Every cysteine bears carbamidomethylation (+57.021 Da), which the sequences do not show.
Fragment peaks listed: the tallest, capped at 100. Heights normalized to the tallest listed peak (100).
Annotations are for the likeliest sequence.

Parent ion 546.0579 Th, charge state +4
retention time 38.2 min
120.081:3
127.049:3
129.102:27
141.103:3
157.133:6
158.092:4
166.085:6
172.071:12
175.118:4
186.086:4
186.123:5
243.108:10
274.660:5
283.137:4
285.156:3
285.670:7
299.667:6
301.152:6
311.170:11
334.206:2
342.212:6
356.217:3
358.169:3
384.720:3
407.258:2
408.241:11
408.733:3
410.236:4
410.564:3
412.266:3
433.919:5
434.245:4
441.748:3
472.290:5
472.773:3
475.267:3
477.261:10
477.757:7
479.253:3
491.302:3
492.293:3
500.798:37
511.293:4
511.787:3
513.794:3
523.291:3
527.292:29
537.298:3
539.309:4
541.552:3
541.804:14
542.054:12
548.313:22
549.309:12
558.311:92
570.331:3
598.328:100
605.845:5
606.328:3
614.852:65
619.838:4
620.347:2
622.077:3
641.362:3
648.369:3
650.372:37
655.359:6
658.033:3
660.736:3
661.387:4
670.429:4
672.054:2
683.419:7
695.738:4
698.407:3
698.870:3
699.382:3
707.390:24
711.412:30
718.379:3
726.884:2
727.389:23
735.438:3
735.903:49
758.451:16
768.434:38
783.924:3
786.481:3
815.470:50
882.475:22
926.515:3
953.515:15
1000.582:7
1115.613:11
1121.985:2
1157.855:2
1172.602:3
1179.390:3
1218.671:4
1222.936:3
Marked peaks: 175.118 y1 +R | 548.313 y5 | 274.660 y5++ | 758.451 y7 +PI | 815.470 y8 +G | 408.241 y8++ | 472.290 y9++ +K | 1000.582 y10 +G | 500.798 y10++ | 1115.613 y11 +D | 558.311 y11++ | 614.852 y12++ +I | 410.236 y12+++ | 650.372 y13++ +A | 433.919 y13+++ | 707.390 y14++ +N | 735.903 y15++ +G | 412.266 b4 | 527.292 b5 +D | 598.328 b6 +A | 299.667 b6++ | 711.412 b7 +L | 768.434 b8 +G | 384.720 b8++ | 882.475 b9 +N | 441.748 b9++ | 953.515 b10 +A | 477.261 b10++ | 158.092 y1-NH3 | 549.309 y11-H2O++ | 605.845 y12-H2O++ | 641.362 y13-H2O++ | 698.870 y14-NH3++ | 727.389 y15-NH3++ | 783.924 y16-NH3++ | 570.331 a6 | 683.419 a7 | 541.552 precursor-H2O++++ | 541.804 precursor-NH3++++ | 172.071 int(GN) | 186.086 int(NA) | 186.123 int(GK) | 243.108 int(GNA) | 285.156 int(LGN) | 301.152 int(DGK) | 358.169 int(DGKG) | 542.054 precursor-NH3++++ iso1
Ranked matches: {"GRVVDALGNAIDGKGPIGSKTR": "firm"}
Mods: none
Molecular formula: C92H161N31O30
Mass error: -0.0 ppm
Explained intensity: 80%
Cleavages seen: 14 of 21
Organism: Homo sapiens
Observed mass: 2180.202 Da
Order taken from the database: G1-V4, P16-I17, G18-T21

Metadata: The analysed material came from Homo sapiens. The experiment used HCD for fragmentation.